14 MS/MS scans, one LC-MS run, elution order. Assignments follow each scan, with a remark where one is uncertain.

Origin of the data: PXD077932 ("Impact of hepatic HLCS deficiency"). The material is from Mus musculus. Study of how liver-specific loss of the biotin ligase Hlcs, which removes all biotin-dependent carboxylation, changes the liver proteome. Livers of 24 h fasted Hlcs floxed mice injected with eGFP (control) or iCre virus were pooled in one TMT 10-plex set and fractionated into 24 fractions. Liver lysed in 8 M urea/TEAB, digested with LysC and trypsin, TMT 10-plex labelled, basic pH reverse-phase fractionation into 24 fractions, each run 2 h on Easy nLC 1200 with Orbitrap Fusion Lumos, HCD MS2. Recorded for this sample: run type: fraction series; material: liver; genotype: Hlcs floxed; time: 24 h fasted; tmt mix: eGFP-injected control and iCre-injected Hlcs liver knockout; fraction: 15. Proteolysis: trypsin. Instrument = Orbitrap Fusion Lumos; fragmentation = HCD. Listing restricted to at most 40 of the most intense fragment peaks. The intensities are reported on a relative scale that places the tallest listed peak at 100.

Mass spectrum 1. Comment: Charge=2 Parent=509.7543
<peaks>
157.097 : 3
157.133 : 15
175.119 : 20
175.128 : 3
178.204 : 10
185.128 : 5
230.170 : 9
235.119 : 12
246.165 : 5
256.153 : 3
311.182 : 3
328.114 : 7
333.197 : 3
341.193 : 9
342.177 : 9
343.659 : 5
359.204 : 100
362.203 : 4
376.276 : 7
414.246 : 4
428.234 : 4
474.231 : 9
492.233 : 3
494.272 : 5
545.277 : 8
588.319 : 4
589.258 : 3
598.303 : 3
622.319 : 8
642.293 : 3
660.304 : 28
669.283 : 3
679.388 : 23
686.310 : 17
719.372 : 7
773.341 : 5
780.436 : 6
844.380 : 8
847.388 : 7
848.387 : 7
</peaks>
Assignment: no peptide assigned

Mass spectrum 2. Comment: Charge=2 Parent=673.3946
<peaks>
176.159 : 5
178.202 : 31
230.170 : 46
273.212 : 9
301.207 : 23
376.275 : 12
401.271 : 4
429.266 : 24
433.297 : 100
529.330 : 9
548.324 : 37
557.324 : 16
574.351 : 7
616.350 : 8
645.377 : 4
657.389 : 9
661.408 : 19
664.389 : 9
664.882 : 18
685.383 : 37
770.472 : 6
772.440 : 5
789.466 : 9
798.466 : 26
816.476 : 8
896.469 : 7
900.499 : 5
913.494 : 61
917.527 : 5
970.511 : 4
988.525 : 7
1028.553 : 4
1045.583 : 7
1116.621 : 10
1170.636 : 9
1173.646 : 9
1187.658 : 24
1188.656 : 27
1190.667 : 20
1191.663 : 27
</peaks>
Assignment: [+229.1629]-AQQQLN[+0.9840]GK[+229.1629]
Certainty: 0.99
Protein: STE20-like serine/threonine-protein kinase (Slk, O54988) | Residues: 842-849 | Organism: Mus musculus
Annotation:
376.275: y1
433.297: y2
548.324: y3
661.408: y4
789.466: y5
917.527: y6
1045.583: y7
301.207: b1
429.266: b2
557.324: b3
685.383: b4
798.466: b5
913.494: b6
970.511: b7
772.440: y5-NH3
900.499: y6-NH3
1028.553: y7-NH3
896.469: b6-NH3
273.212: a1
401.271: a2
529.330: a3
657.389: a4
770.472: a5
664.389: prec-H2O^2
664.882: prec-NH3^2
230.170: cleaved tag

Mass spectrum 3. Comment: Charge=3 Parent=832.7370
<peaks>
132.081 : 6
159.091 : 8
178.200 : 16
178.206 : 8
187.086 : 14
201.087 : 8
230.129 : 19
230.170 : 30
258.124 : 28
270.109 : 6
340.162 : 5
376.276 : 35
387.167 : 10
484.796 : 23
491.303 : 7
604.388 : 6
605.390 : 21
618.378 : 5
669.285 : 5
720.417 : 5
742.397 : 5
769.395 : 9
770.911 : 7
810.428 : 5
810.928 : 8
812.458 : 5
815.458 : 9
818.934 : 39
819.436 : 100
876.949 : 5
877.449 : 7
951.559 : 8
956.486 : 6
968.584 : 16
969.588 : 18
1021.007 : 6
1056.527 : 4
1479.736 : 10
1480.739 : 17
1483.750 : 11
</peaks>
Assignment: AWEAESADPGGQEAEPPRGQGK[+229.1629]
Certainty: 0.90
Protein: Perilipin-5 (Plin5, Q8BVZ1) | Residues: 433-454 | Organism: Mus musculus
Annotation:
376.276: y1
618.378: y4
968.584: y7
484.796: y7^2
818.934: y14^2
258.124: b2
387.167: b3
951.559: y7-NH3
810.428: y14-NH3^2
230.129: a2
270.109: internal-DPG
340.162: internal-PGGQ
159.091: immonium W
230.170: cleaved tag
810.928: y14-NH3^2 13C
969.588: y7 13C

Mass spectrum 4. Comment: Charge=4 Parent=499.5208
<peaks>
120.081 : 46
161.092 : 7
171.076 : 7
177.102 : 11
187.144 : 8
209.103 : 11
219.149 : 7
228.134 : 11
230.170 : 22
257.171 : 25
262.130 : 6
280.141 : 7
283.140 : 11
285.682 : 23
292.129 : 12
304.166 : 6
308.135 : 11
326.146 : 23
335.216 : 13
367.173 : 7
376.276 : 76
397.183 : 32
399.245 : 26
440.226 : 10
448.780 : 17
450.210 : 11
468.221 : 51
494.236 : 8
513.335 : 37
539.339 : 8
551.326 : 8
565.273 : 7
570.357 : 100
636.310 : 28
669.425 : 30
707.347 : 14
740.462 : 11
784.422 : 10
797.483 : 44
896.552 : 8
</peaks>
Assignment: TSHAAPAATSGFVGAVGHK[+229.1629]
Certainty: 0.99
Protein: Peroxisomal multifunctional enzyme type 2 (Hsd17b4, P51660) | Residues: 312-330 | Organism: Mus musculus
Annotation:
376.276: y1
513.335: y2
257.171: y2^2
570.357: y3
285.682: y3^2
669.425: y4
335.216: y4^2
740.462: y5
797.483: y6
399.245: y6^2
896.552: y7
448.780: y7^2
326.146: b3
397.183: b4
468.221: b5
565.273: b6
283.140: b6^2
636.310: b7
707.347: b8
171.076: b2-H2O
308.135: b3-H2O
450.210: b5-H2O
161.092: a2
440.226: a5
209.103: internal-HA
228.134: internal-VGA
280.141: internal-HAA
292.129: internal-SGF
304.166: internal-GFV
367.173: internal-SHAA
120.081: immonium F
230.170: cleaved tag

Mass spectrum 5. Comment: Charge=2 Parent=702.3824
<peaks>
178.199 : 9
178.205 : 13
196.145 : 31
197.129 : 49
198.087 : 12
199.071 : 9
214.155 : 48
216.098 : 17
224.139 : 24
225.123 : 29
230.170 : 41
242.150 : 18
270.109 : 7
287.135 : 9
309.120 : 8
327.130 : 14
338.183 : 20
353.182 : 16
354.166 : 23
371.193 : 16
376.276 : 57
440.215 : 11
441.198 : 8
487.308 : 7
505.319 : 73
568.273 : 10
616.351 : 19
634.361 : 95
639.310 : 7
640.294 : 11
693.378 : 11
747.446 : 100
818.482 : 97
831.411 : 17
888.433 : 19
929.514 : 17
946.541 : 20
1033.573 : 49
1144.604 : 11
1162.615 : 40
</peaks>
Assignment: QLESQALEEK[+229.1629]
Certainty: 0.99
Protein: Methionine aminopeptidase 2 (Metap2, O08663) | Residues: 70-79 | Organism: Mus musculus
Annotation:
376.276: y1
505.319: y2
634.361: y3
747.446: y4
818.482: y5
946.541: y6
1033.573: y7
1162.615: y8
242.150: b2
371.193: b3
487.308: y2-H2O
616.351: y3-H2O
929.514: y6-NH3
1144.604: y8-H2O
224.139: b2-H2O
225.123: b2-NH3
353.182: b3-H2O
354.166: b3-NH3
440.215: b4-H2O
441.198: b4-NH3
568.273: b5-H2O
639.310: b6-H2O
640.294: b6-NH3
214.155: a2
693.378: prec-H2O^2
198.087: internal-SQ-H2O
216.098: internal-SQ
287.135: internal-SQA
230.170: cleaved tag

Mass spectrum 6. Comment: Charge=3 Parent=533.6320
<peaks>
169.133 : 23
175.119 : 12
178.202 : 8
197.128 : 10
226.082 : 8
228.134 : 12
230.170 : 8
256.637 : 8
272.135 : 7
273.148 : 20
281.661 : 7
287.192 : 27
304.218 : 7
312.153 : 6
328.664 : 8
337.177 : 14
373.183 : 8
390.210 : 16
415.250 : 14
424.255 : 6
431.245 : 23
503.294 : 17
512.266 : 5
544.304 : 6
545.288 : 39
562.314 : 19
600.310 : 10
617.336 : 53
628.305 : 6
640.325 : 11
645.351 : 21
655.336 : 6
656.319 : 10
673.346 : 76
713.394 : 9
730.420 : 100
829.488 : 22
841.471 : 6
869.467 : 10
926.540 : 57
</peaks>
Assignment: unassigned

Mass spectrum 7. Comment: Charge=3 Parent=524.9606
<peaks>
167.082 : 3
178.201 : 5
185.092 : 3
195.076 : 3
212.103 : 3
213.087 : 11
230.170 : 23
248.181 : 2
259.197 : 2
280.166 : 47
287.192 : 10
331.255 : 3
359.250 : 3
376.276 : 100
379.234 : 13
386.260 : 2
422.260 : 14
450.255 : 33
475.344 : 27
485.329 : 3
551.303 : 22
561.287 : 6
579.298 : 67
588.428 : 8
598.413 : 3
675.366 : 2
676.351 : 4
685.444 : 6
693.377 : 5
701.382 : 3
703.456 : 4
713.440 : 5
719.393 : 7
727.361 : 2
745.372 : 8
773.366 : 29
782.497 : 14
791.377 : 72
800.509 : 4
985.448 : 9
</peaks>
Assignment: [+229.1629]-GYEPDPN[-17.0265]IVK[+229.1629]
Certainty: 0.75
Annotation:
376.276: y1
475.344: y2
588.428: y3
685.444: y4
782.497: y5
287.192: b1
450.255: b2
579.298: b3
676.351: b4
791.377: b5
985.448: b7
359.250: y1-NH3
561.287: b3-H2O
773.366: b5-H2O
259.197: a1
422.260: a2
551.303: a3
167.082: internal-PN[-17.0265]-CO
185.092: internal-PD-CO
195.076: internal-PN[-17.0265]
213.087: internal-PD
230.170: cleaved tag

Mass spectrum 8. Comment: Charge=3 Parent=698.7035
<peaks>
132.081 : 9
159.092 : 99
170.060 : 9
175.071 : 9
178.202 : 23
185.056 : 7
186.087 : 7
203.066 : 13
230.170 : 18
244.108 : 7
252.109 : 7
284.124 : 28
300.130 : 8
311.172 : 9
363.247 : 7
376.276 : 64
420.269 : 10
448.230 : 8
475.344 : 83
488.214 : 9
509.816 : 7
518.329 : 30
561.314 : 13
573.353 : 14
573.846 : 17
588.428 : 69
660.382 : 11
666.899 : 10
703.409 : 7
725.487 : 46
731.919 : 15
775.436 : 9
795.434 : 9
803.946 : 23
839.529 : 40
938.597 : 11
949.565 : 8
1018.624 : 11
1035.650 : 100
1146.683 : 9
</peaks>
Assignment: DSVWGSGGGQQPVNHLVK[+229.1629]
Certainty: 0.99
Protein: Programmed cell death protein 4 (Pdcd4, Q61823) | Residues: 312-329 | Organism: Mus musculus
Annotation:
376.276: y1
475.344: y2
588.428: y3
725.487: y4
363.247: y4^2
839.529: y5
420.269: y5^2
938.597: y6
1035.650: y7
518.329: y7^2
703.409: y11^2
731.919: y12^2
775.436: y13^2
803.946: y14^2
203.066: b2
488.214: b4
1018.624: y7-NH3
509.816: y7-NH3^2
1146.683: y8-NH3
573.846: y8-NH3^2
795.434: y14-NH3^2
185.056: b2-H2O
284.124: b3-H2O
175.071: a2
186.087: internal-GQ
244.108: internal-WG
252.109: internal-NH
300.130: internal-GGGQ
311.172: internal-PVN
448.230: internal-PVNH
561.314: internal-PVNHL
660.382: internal-PVNHLV
159.092: immonium W
230.170: cleaved tag

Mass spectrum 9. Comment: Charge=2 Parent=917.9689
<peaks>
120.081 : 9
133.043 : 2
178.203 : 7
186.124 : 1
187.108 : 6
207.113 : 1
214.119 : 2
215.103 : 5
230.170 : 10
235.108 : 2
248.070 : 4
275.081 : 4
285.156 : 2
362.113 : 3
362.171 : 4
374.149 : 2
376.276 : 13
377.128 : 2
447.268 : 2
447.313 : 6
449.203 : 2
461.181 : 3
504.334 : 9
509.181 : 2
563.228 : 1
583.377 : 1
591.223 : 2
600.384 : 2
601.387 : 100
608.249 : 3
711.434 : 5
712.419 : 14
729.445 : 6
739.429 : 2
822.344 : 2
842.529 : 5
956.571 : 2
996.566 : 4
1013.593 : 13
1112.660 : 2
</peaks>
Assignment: DVFSC[+57.0215]NVGNLQPGAK[+229.1629]
Certainty: 0.99
Protein: von Willebrand factor A domain-containing protein 5A (Vwa5a, Q99KC8) | Residues: 108-122 | Organism: Mus musculus
Annotation:
376.276: y1
447.313: y2
504.334: y3
601.387: y4
729.445: y5
842.529: y6
956.571: y7
1013.593: y8
1112.660: y9
215.103: b2
362.171: b3
449.203: b4
822.344: b7
583.377: y4-H2O
712.419: y5-NH3
996.566: y8-NH3
591.223: b5-H2O
187.108: a2
186.124: internal-NV-CO
207.113: internal-FS-CO
214.119: internal-NV
235.108: internal-FS
248.070: internal-SC[+57.0215]
275.081: internal-C[+57.0215]N
285.156: internal-GNL
362.113: internal-SC[+57.0215]N
374.149: internal-C[+57.0215]NV
461.181: internal-SC[+57.0215]NV
509.181: internal-FSC[+57.0215]N
120.081: immonium F
133.043: immonium C(cam)
230.170: cleaved tag

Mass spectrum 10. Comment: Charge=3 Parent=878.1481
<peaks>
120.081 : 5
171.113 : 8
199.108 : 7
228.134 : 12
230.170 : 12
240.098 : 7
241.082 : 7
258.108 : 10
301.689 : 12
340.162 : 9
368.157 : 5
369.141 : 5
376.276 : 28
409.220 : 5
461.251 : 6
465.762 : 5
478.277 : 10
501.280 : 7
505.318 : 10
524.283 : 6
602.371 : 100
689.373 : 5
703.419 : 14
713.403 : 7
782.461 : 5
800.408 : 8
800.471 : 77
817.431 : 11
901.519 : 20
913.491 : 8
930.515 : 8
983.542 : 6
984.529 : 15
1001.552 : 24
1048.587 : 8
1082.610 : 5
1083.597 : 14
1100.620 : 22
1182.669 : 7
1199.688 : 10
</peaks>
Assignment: QVIHPNQIAVVQEQFTPTPEK[+229.1629]
Certainty: 0.99
Protein: Citramalyl-CoA lyase, mitochondrial (Clybl, Q8R4N0) | Residues: 268-288 | Organism: Mus musculus
Annotation:
376.276: y1
505.318: y2
602.371: y3
301.689: y3^2
703.419: y4
800.471: y5
901.519: y6
1048.587: y7
228.134: b2
478.277: b4
689.373: b6
817.431: b7
409.220: b7^2
930.515: b8
465.762: b8^2
1001.552: b9
501.280: b9^2
1100.620: b10
1199.688: b11
782.461: y5-H2O
461.251: b4-NH3
800.408: b7-NH3
913.491: b8-NH3
983.542: b9-H2O
984.529: b9-NH3
1082.610: b10-H2O
1083.597: b10-NH3
1182.669: b11-NH3
171.113: internal-AV
199.108: internal-TP
240.098: internal-QE-H2O
258.108: internal-QE
340.162: internal-PNQ
524.283: internal-PNQIA
120.081: immonium F
230.170: cleaved tag

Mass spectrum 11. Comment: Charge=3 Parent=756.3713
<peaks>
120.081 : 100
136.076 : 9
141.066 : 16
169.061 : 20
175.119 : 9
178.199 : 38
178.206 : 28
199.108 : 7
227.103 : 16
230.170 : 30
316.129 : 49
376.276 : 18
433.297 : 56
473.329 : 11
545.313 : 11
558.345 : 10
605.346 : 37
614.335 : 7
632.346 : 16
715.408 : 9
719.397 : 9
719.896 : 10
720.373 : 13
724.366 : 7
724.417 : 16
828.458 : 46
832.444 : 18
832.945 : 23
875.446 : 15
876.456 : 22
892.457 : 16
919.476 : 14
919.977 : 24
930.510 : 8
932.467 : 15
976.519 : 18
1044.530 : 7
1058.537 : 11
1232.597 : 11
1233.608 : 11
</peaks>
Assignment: [+229.1629]-DLSSWGGPETDPASTM[+15.9949]TLR isolated at M+1
Certainty: 0.85
Protein: Protein mono-ADP-ribosyltransferase PARP9 (Parp9, Q8CAS9) | Residues: 301-319 | Organism: Mus musculus
Annotation:
175.119: y1
724.366: y6
892.457: y8
545.313: b3
632.346: b4
875.446: b6
932.467: b7
828.458: y8-CH4SO
1044.530: y10-CH4SO
614.335: b4-H2O
230.170: cleaved tag
876.456: b6 13C

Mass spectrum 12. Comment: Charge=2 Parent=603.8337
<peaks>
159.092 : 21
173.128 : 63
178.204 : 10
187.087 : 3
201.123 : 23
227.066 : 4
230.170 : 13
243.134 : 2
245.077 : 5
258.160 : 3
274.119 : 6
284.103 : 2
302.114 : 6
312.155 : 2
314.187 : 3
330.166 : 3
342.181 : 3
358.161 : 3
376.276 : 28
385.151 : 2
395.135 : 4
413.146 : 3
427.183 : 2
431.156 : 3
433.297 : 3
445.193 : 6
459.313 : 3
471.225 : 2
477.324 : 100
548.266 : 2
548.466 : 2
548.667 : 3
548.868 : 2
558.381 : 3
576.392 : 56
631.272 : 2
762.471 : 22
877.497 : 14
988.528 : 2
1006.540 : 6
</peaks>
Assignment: SLEDWVTK[+229.1629]
Certainty: 0.99
Annotation:
376.276: y1
477.324: y2
576.392: y3
762.471: y4
877.497: y5
1006.540: y6
201.123: b2
330.166: b3
445.193: b4
631.272: b5
459.313: y2-H2O
558.381: y3-H2O
988.528: y6-H2O
312.155: b3-H2O
427.183: b4-H2O
173.128: a2
227.066: internal-ED-H2O
243.134: internal-LE
245.077: internal-ED
274.119: internal-DW-CO
302.114: internal-DW
358.161: internal-LED
413.146: internal-EDW-H2O
431.156: internal-EDW
159.092: immonium W
230.170: cleaved tag

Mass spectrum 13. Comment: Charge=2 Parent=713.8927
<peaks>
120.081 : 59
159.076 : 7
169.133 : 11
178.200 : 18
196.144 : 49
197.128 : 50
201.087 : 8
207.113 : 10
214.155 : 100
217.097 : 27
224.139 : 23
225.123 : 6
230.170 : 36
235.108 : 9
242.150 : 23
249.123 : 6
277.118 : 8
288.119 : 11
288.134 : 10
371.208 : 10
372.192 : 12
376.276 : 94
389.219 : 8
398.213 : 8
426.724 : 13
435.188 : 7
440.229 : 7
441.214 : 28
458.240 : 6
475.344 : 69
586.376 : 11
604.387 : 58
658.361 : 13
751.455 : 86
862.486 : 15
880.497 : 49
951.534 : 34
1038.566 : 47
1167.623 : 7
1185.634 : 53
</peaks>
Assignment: QIFSAEFEVK[+229.1629]
Certainty: 0.99
Protein: Complement C3 (C3, P01027) | Residues: 217-226 | Organism: Mus musculus
Annotation:
376.276: y1
475.344: y2
604.387: y3
751.455: y4
880.497: y5
951.534: y6
1038.566: y7
1185.634: y8
242.150: b2
389.219: b3
586.376: y3-H2O
862.486: y5-H2O
1167.623: y8-H2O
224.139: b2-H2O
225.123: b2-NH3
371.208: b3-H2O
372.192: b3-NH3
458.240: b4-H2O
214.155: a2
159.076: internal-SA
201.087: internal-AE
207.113: internal-FS-CO
217.097: internal-FS-H2O
235.108: internal-FS
249.123: internal-EF-CO
277.118: internal-EF
288.119: internal-SAE
435.188: internal-FSAE
120.081: immonium F
230.170: cleaved tag

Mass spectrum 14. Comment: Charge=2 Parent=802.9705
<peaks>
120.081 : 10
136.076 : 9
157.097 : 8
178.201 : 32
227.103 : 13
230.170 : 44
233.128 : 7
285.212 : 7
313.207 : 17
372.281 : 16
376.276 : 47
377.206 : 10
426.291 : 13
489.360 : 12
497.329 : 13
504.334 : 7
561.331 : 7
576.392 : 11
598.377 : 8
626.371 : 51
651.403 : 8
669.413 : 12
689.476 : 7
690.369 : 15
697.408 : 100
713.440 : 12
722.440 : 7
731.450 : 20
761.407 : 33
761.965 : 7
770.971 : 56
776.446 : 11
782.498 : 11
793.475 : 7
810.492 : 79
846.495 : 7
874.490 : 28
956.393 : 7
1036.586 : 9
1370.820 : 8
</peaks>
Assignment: [+229.1629]-M[+15.9949]IAEAIP[+15.9949]ELK[+229.1629]
Certainty: 0.75
Annotation:
376.276: y1
489.360: y2
731.450: y4
377.206: b1
561.331: b3
690.369: b4
761.407: b5
874.490: b6
713.440: y4-H2O
426.291: b2-CH4SO
497.329: b3-CH4SO
626.371: b4-CH4SO
697.408: b5-CH4SO
810.492: b6-CH4SO
846.495: a6
770.971: prec-CH4SO^2
230.170: cleaved tag